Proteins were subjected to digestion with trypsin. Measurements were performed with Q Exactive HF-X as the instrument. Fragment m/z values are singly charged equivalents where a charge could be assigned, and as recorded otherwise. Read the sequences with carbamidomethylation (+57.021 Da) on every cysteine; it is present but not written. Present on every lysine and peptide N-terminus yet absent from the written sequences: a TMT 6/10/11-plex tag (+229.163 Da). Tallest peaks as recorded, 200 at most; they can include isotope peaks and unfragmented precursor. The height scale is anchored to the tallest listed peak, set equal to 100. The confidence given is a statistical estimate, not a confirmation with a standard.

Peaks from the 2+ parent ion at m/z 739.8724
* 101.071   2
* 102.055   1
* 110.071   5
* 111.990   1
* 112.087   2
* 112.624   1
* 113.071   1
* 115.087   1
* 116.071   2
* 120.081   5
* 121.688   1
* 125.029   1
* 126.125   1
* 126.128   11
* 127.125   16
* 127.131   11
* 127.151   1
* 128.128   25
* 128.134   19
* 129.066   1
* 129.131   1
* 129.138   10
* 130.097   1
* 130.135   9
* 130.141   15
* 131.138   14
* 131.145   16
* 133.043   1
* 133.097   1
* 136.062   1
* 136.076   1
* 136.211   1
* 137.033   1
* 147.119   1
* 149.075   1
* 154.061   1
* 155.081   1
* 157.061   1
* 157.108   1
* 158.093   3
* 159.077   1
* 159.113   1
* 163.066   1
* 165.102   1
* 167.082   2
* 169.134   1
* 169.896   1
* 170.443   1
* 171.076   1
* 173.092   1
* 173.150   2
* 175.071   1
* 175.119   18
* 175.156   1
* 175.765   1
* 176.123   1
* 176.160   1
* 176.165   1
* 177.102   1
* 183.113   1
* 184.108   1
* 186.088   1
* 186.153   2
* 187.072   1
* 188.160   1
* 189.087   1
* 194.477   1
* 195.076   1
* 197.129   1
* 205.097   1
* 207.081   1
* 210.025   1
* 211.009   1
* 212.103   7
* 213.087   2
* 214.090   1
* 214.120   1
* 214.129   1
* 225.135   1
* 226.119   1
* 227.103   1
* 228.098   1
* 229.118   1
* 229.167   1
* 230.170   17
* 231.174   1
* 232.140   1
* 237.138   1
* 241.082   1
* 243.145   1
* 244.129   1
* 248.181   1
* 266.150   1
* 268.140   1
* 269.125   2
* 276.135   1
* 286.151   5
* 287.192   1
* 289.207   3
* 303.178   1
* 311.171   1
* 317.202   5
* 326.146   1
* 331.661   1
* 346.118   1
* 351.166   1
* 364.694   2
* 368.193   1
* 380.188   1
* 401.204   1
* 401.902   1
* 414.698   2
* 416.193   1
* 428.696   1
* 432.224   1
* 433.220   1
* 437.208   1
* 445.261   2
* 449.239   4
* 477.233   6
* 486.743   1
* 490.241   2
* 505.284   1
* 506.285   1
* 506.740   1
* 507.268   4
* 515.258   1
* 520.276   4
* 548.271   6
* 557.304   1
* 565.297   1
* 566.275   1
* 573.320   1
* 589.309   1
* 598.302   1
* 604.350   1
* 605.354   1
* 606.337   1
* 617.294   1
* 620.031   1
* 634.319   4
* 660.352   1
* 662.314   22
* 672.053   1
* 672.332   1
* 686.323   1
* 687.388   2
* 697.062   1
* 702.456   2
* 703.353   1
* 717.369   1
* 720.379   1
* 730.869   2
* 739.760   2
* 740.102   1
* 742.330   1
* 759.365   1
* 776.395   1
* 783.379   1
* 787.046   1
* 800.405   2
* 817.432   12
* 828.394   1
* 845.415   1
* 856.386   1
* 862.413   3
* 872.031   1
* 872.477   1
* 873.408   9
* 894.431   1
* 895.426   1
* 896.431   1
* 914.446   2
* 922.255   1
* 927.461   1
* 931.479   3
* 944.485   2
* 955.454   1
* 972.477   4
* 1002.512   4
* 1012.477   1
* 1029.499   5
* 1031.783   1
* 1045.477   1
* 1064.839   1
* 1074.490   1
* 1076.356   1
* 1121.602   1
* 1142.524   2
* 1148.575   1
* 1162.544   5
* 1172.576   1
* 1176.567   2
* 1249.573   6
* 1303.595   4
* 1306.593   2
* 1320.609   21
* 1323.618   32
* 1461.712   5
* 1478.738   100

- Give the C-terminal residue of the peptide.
  R, that is, arginine.

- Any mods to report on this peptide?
  No modification to report.

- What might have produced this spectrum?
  {"SCANPNVGFQR": "99%"}

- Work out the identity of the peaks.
  prec 1478.738 | reporter 128.128 | b4 662.314 | reporter 128.134 | y1 175.119 | whole tag 230.170 | reporter 127.125 | reporter 131.145 | reporter 130.141 | reporter 131.138 | y7 817.432 | reporter 127.131 | reporter 126.128 | reporter 129.138 | reporter 130.135 | b6 873.408 | b3 548.271 | b2 477.233 | b1 317.202 | y10 1162.544 | immonium F 120.081 | y2-NH3 286.151 | b8 1029.499 | b7 972.477 | y9 1002.512 | a2 449.239 | a4 634.319 | a3 520.276 | y4 507.268 | y1-NH3 158.093 | y8 931.479 | a1 289.207 | immonium Q 101.071 | y7-NH3 800.405 | immonium R-NH3 112.087 | a7 944.485 | prec-H2O++ 730.869 | y4-NH3 490.241 | y8-NH3 914.446 | b9 1176.567 | int(PNVGF) 515.258 | y2 303.178 | a6 845.415 | y5 606.337 | reporter 129.131 | y6-NH3 703.353 | b5 759.365 | whole tag iso1 231.174 | y3-NH3 433.220 | int(PNV) 311.171 | y1-H2O 157.108 | immonium C(cam) 133.043 | y1 iso1 176.123 | y6 720.379 | int(PNVG) 368.193 | a9 1148.575 | int(CAN) 346.118 | int(VGFQ) 432.224 | b6-NH3 856.386 | y5-NH3 589.309 | b8-NH3 1012.477 | int(NPN) 326.146 | b7-NH3 955.454 | reporter 126.125

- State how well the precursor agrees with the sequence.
  The mass error is +0.2 ppm, as the calculated m/z is 739.8722.

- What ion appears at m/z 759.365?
  Ion b5 is the peak at m/z 759.365: the first 5 residues (SCANP), charge 1+.